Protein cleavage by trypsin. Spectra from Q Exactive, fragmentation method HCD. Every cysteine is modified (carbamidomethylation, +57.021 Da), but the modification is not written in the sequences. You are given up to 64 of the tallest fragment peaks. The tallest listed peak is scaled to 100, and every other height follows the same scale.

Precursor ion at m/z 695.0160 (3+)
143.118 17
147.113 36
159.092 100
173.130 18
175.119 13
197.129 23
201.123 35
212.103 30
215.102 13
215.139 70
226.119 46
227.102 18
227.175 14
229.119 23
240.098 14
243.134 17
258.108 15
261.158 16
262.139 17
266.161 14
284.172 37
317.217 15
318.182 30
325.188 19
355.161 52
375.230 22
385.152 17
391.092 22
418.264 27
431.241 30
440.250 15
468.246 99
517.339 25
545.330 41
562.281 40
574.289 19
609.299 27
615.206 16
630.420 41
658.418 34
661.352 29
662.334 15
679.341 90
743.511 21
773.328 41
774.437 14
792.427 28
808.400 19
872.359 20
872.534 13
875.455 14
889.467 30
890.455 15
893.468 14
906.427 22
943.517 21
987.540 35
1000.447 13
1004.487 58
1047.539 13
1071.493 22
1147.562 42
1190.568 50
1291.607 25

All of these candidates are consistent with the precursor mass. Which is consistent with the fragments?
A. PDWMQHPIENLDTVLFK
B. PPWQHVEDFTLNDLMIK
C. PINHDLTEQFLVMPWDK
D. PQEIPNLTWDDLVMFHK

D
The b and y ion matches total 1 for A, 1 for B, 3 for C and 17 for D.

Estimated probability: 99%
Peak identities:
147.113 → y1
159.092 → imm. W
197.129 → internal-LT-H2O
201.123 → internal-DL-CO
212.103 → internal-PN
215.139 → internal-LT
226.119 → b2
229.119 → internal-DL
240.098 → internal-QE-H2O
243.134 → internal-EI
258.108 → internal-QE
266.161 → y2-H2O
284.172 → y2
325.188 → internal-IPN
355.161 → b3
431.241 → y3
440.250 → a4
468.246 → b4
562.281 → y4
661.352 → y5
679.341 → b6
774.437 → y6
792.427 → b7
808.400 → y13(2+)
875.455 → b8-H2O
889.467 → y7
893.468 → b8
1004.487 → y8
1190.568 → y9
1291.607 → y10